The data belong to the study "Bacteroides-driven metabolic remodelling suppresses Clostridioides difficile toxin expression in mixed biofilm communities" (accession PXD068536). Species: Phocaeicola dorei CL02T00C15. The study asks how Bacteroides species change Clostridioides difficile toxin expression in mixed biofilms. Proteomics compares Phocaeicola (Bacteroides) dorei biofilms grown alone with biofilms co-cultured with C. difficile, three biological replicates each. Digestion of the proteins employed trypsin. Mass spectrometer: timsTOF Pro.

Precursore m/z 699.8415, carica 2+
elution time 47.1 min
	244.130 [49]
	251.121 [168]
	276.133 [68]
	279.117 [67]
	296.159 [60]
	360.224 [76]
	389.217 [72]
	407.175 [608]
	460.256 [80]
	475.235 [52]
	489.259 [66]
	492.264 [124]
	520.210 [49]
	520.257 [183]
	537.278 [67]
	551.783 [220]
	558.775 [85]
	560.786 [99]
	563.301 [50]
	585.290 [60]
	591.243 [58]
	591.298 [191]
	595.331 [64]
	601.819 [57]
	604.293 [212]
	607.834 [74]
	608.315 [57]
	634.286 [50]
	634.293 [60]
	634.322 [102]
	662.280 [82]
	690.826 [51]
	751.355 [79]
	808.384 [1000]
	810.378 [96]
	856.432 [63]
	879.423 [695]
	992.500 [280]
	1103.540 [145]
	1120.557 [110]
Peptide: MFQLAGFDEAAAK
Conf.: 0.99
Modified residues: none; Molecular formula: C63H95N15O19S; Theoretical neutral mass: 1397.6649 Da; Precursor neutral mass: 1397.668 Da; Stretches of unproven order: A10-K13
What each peak is: 808.384 -> y8+; 879.423 -> y9+; 407.175 -> b3+; 992.500 -> y10+; 551.783 -> y11-H2O++; 604.293 -> y6+; 591.298 -> b5+; 520.257 -> b4+; 251.121 -> a2+; 1103.540 -> y11-NH3+; 492.264 -> a4+; 1120.557 -> y11+; 634.322 -> y12++; 560.786 -> y11++; 460.256 -> internal FQLA; 751.355 -> y7+; 360.224 -> y4+; 389.217 -> internal FQL; 276.133 -> internal FQ; 279.117 -> b2+; 489.259 -> y5+; 690.826 -> precursor-H2O++; 563.301 -> a5+